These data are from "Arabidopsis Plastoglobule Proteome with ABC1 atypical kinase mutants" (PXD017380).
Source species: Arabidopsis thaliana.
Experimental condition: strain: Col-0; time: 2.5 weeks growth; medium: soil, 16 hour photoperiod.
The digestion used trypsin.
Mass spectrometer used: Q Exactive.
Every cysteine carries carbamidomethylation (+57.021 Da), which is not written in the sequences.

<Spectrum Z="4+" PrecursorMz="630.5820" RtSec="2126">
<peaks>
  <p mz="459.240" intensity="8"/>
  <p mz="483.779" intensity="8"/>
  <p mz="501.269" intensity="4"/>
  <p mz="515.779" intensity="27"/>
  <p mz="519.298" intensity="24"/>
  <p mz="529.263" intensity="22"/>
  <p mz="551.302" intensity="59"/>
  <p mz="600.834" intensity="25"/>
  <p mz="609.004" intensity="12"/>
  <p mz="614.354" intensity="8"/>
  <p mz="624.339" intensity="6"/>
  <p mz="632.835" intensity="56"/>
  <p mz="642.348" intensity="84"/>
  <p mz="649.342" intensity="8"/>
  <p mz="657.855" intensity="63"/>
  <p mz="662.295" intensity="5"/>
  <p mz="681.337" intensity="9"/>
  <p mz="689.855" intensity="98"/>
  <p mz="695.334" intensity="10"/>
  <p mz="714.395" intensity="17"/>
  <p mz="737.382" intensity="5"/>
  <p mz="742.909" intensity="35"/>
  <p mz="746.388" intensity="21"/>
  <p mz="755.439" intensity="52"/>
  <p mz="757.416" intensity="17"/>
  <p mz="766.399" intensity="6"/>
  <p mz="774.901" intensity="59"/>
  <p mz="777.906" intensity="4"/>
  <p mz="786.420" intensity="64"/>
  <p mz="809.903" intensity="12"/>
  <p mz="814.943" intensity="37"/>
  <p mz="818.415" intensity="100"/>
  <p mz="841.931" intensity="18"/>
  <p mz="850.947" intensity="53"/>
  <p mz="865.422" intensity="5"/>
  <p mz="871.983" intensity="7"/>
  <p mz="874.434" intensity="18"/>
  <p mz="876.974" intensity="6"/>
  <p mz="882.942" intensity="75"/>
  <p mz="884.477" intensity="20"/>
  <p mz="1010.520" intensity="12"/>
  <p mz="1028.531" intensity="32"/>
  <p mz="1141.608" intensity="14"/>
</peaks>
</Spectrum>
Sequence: KAEEALIESGLNYAIVRPGGM(+15.99)ER - uncertain, 50%; else KAEEALIESGLNYAIVRP(+15.99)GGMER - uncertain, 45%
The peaks do not settle the modification site.
Neutral mass: 2518.299 Da
Fragment annotation under the best match: 459.240 y8^2; 483.779 y9-64^2; 501.269 a5; 515.779 y9^2; 519.298 y10-64^2; 529.263 b5; 551.302 y10^2; 600.834 y11-64^2; 614.354 a6; 624.339 b6-18; 632.835 y11^2; 642.348 b6; 657.855 y12-64^2; 662.295 y6; 681.337 y12-17^2; 689.855 y12^2; 714.395 y13-64^2; 737.382 y13-18^2; 742.909 y14-64^2; 746.388 y13^2; 755.439 b7; 766.399 y14-17^2; 774.901 y14^2; 786.420 y15-64^2; 809.903 y15-17^2; 818.415 y15^2; 850.947 y16-64^2; 874.434 y16-17^2; 882.942 y16^2; 884.477 b8; 1010.520 b10-18; 1028.531 b10; 1141.608 b11